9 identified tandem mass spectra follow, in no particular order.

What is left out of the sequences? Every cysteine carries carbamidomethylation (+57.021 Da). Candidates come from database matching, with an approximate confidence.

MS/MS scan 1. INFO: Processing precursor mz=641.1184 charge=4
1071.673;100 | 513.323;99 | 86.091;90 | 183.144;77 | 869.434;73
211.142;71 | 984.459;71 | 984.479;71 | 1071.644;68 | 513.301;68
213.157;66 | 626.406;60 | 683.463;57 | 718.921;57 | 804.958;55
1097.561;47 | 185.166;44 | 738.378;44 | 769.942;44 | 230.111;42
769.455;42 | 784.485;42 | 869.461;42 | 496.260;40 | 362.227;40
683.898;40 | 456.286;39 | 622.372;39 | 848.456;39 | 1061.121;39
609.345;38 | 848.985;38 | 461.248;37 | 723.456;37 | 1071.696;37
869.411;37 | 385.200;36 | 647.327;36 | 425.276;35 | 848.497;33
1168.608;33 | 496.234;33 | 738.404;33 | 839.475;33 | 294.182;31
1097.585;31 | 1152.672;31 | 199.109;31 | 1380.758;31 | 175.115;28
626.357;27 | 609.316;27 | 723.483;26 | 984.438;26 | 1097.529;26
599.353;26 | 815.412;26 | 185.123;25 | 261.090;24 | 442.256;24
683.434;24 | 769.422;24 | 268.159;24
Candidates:
* LVTQPTLLSATAGRPSGSTPLGPLAR	fairly high, 90%
Monoisotopic mass: 2560.4337 Da
Matched intensity: 25%
Bond coverage: 11 of 25
Interpreted peaks: 175.115 [y1] | 456.286 [y4] | 513.323 [y5] | 626.406 [y6] | 723.456 [y7] | 362.227 [y7^2+] | 769.422 [y16^2+] | 804.958 [y17^2+] | 848.456 [y18^2+] | 213.157 [b2] | 442.256 [b4] | 869.461 [b18^2+] | 185.166 [a2] | 230.111 [internal TAG] | 425.276 [internal PTLL]

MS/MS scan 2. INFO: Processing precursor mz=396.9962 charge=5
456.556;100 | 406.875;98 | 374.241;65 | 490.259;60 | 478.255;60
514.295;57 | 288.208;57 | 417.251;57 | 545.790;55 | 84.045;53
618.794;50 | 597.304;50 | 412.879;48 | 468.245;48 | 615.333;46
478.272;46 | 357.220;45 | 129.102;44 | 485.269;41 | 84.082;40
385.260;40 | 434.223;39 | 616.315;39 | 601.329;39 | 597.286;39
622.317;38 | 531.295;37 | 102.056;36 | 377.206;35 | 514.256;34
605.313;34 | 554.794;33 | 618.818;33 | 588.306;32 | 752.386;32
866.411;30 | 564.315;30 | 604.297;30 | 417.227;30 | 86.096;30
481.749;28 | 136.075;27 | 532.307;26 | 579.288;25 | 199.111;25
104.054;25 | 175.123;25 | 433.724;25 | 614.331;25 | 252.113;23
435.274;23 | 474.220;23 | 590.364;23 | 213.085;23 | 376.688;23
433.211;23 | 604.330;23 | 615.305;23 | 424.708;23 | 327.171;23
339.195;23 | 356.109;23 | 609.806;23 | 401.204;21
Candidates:
* KLDQEMEQLNHHTTTR	high, 99%
Monoisotopic mass: 1979.9483 Da
Matched intensity: 42%
Bond coverage: 10 of 15
Interpreted peaks: 175.123 [y1] | 478.255 [y4] | 615.333 [y5] | 752.386 [y6] | 376.688 [y6^2+] | 866.411 [y7] | 433.724 [y7^2+] | 490.259 [y8^2+] | 327.171 [y8^3+] | 618.818 [y10^2+] | 412.879 [y10^3+] | 456.556 [y11^3+] | 357.220 [b3] | 485.269 [b4] | 615.305 [b10^2+] | 597.304 [y5-H2O] | 424.708 [y7-H2O^2+] | 481.749 [y8-NH3^2+] | 609.806 [y10-H2O^2+] | 468.245 [b4-NH3] | 597.286 [b5-NH3] | 84.045 [imm. E-H2O] | 84.082 [imm. K-NH3] | 86.096 [imm. L/I] | 102.056 [imm. E] | 104.054 [imm. M]

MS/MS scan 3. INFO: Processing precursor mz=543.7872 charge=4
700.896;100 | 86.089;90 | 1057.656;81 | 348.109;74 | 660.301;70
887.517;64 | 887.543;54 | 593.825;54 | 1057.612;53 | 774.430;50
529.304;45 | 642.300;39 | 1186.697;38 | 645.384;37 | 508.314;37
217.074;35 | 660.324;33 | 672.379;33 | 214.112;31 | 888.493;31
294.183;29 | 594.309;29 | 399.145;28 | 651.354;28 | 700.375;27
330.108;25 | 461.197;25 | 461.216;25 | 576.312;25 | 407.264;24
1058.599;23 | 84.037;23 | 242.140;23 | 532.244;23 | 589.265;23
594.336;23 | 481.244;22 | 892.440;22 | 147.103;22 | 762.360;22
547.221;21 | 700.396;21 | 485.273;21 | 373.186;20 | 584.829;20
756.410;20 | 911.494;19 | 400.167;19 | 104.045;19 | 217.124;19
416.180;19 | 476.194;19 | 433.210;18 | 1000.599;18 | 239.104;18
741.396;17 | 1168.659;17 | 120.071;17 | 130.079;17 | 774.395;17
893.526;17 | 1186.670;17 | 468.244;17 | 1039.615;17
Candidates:
* TDMIQALGGVEGILEHTLFK	high, 99%
Monoisotopic mass: 2171.1296 Da
Matched intensity: 29%
Bond coverage: 10 of 19
Interpreted peaks: 294.183 [y2] | 407.264 [y3] | 508.314 [y4] | 645.384 [y5] | 1000.599 [y8] | 1057.612 [y9] | 529.304 [y9^2+] | 1186.670 [y10] | 593.825 [y10^2+] | 700.375 [y13^2+] | 589.265 [b5] | 660.301 [b6] | 756.410 [y6-H2O] | 1168.659 [y10-H2O] | 584.829 [y10-H2O^2+] | 330.108 [b3-H2O] | 642.300 [b6-H2O] | 481.244 [internal LEHT]

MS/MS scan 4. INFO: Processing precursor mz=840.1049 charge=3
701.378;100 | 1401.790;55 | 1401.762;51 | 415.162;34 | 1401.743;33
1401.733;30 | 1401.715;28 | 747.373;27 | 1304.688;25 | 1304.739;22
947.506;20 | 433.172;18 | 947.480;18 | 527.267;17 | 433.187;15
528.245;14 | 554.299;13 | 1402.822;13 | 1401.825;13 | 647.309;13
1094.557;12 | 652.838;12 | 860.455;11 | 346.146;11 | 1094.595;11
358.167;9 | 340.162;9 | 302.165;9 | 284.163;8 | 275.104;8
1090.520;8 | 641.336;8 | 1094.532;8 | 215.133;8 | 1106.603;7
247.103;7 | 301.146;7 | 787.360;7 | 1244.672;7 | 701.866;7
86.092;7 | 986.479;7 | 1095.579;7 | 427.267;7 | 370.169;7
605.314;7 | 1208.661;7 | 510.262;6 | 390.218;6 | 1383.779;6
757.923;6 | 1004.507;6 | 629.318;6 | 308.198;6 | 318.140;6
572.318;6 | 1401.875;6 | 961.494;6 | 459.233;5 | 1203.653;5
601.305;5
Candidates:
* (pyro)-QYASLTGTQALPPLFSLGYHQSR	fairly high, 90%
Monoisotopic mass: 2517.2652 Da
Matched intensity: 45%
Bond coverage: 13 of 22
Interpreted peaks: 390.218 [y3] | 527.267 [y4] | 747.373 [y6] | 860.455 [y7] | 947.480 [y8] | 1094.532 [y9] | 1304.688 [y11] | 652.838 [y11^2+] | 1401.733 [y12] | 701.378 [y12^2+] | 757.923 [y13^2+] | 275.104 [b2] | 346.146 [b3] | 433.172 [b4] | 647.309 [b6] | 415.162 [b4-H2O] | 528.245 [b5-H2O] | 787.360 [b8-H2O] | 986.479 [b10-H2O] | 247.103 [a2] | 318.140 [a3] | 308.198 [internal LPP]

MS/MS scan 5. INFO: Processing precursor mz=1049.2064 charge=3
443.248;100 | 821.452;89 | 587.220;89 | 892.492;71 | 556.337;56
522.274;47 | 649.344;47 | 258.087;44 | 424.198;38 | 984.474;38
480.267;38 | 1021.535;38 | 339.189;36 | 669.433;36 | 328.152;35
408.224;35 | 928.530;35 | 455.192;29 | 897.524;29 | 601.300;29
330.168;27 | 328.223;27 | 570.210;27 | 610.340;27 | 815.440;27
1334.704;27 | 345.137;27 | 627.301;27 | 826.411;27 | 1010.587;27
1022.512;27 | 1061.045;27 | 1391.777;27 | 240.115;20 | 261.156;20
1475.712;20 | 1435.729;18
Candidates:
* LLTDIISDGVPCSQNPTEAIEAWINFNK	fairly high, 90%
Monoisotopic mass: 3144.5438 Da
Matched intensity: 26%
Bond coverage: 7 of 27
Interpreted peaks: 261.156 [y2] | 408.224 [y3] | 522.274 [y4] | 1435.729 [y12] | 328.223 [b3] | 443.248 [b4] | 556.337 [b5] | 328.152 [internal PTE] | 330.168 [internal LTD]

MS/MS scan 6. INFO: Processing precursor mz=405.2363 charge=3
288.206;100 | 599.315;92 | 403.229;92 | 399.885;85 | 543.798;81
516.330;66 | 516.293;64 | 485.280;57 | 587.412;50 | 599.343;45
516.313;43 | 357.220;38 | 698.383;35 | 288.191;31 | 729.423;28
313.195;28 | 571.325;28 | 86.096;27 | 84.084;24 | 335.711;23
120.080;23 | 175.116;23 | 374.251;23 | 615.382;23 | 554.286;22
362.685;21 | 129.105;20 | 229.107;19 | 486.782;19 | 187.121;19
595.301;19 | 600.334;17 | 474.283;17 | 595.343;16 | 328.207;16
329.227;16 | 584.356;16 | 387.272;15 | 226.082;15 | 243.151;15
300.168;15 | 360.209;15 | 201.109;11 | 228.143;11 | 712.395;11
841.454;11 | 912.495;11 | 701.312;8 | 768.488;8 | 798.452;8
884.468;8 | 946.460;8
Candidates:
* RTVQNVLDLR	high, 99%
Monoisotopic mass: 1212.6939 Da
Matched intensity: 41%
Bond coverage: 7 of 9
Interpreted peaks: 175.116 [y1] | 288.206 [y2] | 403.229 [y3] | 516.313 [y4] | 615.382 [y5] | 729.423 [y6] | 357.220 [b3] | 485.280 [b4] | 599.315 [b5] | 300.168 [b5^2+] | 698.383 [b6] | 712.395 [y6-NH3] | 329.227 [a3] | 571.325 [a5] | 86.096 [imm. L/I]

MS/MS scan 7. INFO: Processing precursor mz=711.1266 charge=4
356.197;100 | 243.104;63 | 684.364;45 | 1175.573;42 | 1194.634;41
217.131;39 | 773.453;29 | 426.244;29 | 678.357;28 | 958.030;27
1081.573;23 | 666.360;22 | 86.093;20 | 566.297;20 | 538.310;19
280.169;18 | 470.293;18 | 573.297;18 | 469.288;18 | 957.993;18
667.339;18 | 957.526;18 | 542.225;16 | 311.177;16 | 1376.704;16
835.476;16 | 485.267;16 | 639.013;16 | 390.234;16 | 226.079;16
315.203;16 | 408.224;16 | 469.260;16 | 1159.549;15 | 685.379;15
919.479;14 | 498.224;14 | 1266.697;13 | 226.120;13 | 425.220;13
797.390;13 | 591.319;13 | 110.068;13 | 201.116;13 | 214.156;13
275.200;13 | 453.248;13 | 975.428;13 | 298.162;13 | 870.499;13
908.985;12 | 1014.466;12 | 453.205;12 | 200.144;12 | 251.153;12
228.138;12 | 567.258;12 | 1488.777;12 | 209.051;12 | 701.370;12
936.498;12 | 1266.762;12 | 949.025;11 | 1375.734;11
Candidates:
* NQIISQPFPSLQLSISLCHSSNDKK	fairly high, 90%
Monoisotopic mass: 2840.4491 Da
Matched intensity: 28%
Bond coverage: 6 of 24
Interpreted peaks: 390.234 [y3] | 591.319 [y5] | 975.428 [y8] | 243.104 [b2] | 356.197 [b3] | 684.364 [b6] | 573.297 [y5-H2O] | 797.390 [y7-H2O] | 226.079 [b2-NH3] | 666.360 [b6-H2O] | 667.339 [b6-NH3] | 110.068 [imm. H]

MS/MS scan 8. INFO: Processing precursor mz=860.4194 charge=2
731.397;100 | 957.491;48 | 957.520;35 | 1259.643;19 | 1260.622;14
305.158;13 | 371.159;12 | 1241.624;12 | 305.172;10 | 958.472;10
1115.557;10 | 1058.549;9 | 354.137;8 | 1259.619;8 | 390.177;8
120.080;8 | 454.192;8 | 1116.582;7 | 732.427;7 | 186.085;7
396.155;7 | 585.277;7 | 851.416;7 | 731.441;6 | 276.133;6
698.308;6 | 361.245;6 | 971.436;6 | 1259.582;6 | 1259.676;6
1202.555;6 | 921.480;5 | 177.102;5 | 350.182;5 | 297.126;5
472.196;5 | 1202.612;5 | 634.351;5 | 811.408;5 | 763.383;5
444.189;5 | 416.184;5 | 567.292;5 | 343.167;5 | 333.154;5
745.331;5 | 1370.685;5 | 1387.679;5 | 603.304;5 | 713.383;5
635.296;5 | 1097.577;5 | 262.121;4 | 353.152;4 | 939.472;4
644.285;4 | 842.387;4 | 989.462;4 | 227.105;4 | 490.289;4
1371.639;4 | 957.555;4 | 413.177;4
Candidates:
* AGGFQGSGTPEPGSETLK	high, 99%
Monoisotopic mass: 1718.8111 Da
Matched intensity: 53%
Bond coverage: 11 of 17
Interpreted peaks: 361.245 [y3] | 490.289 [y4] | 634.351 [y6] | 731.397 [y7] | 957.491 [y9] | 1058.549 [y10] | 1115.557 [y11] | 1202.612 [y12] | 1259.619 [y13] | 1387.679 [y14] | 186.085 [b3] | 333.154 [b4] | 713.383 [y7-H2O] | 939.472 [y9-H2O] | 1241.624 [y13-H2O] | 444.189 [b5-NH3] | 644.285 [b8-H2O] | 745.331 [b9-H2O] | 842.387 [b10-H2O] | 971.436 [b11-H2O] | 851.416 [precursor-H2O^2+] | 227.105 [internal PE] | 262.121 [internal GGF] | 371.159 [internal EPGS] | 390.177 [internal GGFQ] | 120.080 [imm. F]

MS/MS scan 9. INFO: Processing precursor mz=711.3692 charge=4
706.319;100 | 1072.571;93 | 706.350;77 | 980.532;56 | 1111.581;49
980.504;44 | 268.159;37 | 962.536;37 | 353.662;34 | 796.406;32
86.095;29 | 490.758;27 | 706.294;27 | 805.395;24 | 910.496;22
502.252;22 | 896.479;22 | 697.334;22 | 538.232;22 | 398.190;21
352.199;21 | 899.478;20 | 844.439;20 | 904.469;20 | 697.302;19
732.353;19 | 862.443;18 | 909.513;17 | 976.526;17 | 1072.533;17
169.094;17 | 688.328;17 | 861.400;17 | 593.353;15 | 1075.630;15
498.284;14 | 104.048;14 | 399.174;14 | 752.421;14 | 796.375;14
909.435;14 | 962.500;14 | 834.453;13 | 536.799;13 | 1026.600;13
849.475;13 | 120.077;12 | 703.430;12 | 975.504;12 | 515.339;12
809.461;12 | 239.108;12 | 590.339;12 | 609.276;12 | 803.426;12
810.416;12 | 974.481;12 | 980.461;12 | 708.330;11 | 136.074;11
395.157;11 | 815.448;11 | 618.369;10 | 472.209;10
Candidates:
* THLSEEVLAMLSASSTLPAVVPAGCSSK	fairly high, 90%
Monoisotopic mass: 2841.4252 Da
Matched intensity: 29%
Bond coverage: 11 of 27
Interpreted peaks: 538.232 [y5] | 609.276 [y6] | 706.319 [y7] | 353.662 [y7^2+] | 805.395 [y8] | 904.469 [y9] | 975.504 [y10] | 1072.533 [y11] | 352.199 [b3] | 697.302 [b6] | 796.375 [b7] | 980.504 [b9] | 490.758 [b9^2+] | 962.500 [b9-H2O] | 86.095 [imm. L/I]

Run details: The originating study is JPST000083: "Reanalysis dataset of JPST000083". Source organism: Homo sapiens. Enzymatic digestion was performed using trypsin. Acquisition was done on TripleTOF 5600.